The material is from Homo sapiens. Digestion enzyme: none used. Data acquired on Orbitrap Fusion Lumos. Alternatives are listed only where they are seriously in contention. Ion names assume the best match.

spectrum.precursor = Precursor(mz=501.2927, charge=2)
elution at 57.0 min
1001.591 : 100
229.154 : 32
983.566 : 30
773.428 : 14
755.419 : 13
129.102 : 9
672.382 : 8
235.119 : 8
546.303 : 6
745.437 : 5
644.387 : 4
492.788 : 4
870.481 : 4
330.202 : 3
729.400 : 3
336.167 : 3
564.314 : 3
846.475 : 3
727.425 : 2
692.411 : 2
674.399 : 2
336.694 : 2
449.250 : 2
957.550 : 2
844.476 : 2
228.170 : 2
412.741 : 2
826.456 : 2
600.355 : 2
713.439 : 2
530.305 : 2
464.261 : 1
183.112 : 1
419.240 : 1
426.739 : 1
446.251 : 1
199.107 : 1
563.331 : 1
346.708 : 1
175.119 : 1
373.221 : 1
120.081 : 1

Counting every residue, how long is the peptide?
9 amino acid residues.

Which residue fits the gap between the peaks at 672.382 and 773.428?
Gap 101.046: threonine (T), residue mass 101.048.

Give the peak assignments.
229.154 -> y2 +PL | 330.202 -> y3 +T | 564.314 -> y5 +PH | 692.411 -> y6 +K | 346.708 -> y6^2 | 672.382 -> b6 | 336.694 -> b6^2 | 773.428 -> b7 +T | 870.481 -> b8 +P | 449.250 -> y4-H2O | 546.303 -> y5-H2O | 674.399 -> y6-H2O | 755.419 -> b7-H2O | 426.739 -> b8-H2O^2 | 183.112 -> a2 | 644.387 -> a6 | 745.437 -> a7 | 336.167 -> internal-PHT | 464.261 -> internal-KPHT

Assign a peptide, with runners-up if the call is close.
- [Gln->pyro-Glu]-QVVKPHTPL (99%)

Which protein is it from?
Alpha-ketoglutarate dehydrogenase component 4 (KGD4, P82909), residues 14 to 22.

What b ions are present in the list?
b6, b7 and b8.

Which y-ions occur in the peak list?
y2, y3, y5 and y6.